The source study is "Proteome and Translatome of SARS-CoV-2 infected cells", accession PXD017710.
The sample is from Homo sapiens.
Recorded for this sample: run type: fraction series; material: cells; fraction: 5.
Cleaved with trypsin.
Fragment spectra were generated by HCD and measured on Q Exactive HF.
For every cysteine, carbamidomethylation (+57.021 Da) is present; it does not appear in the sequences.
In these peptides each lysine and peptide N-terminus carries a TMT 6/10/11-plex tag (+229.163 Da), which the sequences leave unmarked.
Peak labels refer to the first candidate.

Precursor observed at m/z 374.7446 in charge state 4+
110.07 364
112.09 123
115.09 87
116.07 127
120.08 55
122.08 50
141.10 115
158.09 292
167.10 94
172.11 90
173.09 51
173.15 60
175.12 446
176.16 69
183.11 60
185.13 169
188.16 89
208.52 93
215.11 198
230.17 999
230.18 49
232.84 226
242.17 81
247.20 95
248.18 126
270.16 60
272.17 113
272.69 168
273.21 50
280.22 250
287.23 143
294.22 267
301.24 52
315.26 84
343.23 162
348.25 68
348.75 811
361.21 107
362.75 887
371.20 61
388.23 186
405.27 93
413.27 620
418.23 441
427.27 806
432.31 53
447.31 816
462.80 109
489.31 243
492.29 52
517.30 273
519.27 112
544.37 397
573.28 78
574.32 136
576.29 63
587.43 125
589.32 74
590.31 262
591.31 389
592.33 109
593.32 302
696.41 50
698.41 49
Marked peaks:
447.31 → y2 +AK
544.37 → y3 +P
272.69 → y3++
587.43 → b1 +K
294.22 → b1++
362.75 → b2++ +H
242.17 → b2+++
427.27 → b3++ +E
110.07 → Imm-H
230.17 → whole tag
Likeliest peptide: KHEVPAK (confidence 90%)
Modifications: only the fixed ones | Elemental formula: C60[13C]12H121N14[15N]3O16 | Calculated monoisotopic mass: 1494.9491 Da | Error: +0.1 ppm | Backbone bonds with an ion: 5 of 6 | Protein match: Prosaposin (PSAP, P07602) | Residues: 304-310 | Observed mass: 1494.949 Da